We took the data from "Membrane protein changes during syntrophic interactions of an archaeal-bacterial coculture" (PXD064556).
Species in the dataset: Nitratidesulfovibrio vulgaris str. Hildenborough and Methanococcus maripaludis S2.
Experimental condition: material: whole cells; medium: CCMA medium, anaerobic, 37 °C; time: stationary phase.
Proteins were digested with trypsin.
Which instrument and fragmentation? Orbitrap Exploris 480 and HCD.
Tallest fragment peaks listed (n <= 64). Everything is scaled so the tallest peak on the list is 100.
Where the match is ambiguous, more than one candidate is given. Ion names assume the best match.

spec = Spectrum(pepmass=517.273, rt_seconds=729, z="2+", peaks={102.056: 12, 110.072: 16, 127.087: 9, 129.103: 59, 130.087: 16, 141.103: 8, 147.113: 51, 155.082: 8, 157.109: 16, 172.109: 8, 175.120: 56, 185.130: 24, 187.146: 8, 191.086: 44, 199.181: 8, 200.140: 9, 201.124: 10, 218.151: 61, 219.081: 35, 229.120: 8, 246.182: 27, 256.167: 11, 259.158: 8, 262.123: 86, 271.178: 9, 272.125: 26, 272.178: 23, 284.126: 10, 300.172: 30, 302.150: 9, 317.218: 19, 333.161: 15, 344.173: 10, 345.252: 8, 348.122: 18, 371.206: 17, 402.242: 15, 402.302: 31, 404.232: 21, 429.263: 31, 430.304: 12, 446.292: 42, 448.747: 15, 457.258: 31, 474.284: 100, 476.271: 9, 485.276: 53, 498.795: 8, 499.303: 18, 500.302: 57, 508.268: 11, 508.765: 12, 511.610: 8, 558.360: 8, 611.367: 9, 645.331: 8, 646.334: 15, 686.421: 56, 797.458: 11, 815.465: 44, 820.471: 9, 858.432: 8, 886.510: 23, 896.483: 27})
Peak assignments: 129.103: y(1)-H2O; 686.421: y(7); 485.276: parent-CH4SO(2+); 147.113: y(1); 815.465: y(8); 191.086: a(2); 219.081: b(2); 246.182: y(2); 886.510: y(9); 317.218: y(3); 348.122: b(3); 130.087: y(1)-NH3; 102.056: imm. E; 430.304: y(4); 508.765: parent-NH3(2+); 797.458: y(8)-H2O; 508.268: parent-H2O(2+); 284.126: b(3)-CH4SO; 558.360: y(5); 155.082: b(2)-CH4SO
Putative peptide: M[+15.9949]AEGAQLAVK (prob. 0.99)
Bonds covered: 8 of 9
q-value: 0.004
Organism: Methanococcus maripaludis
Measured neutral mass: 1032.531 Da
Order not shown by the fragments: G4-A5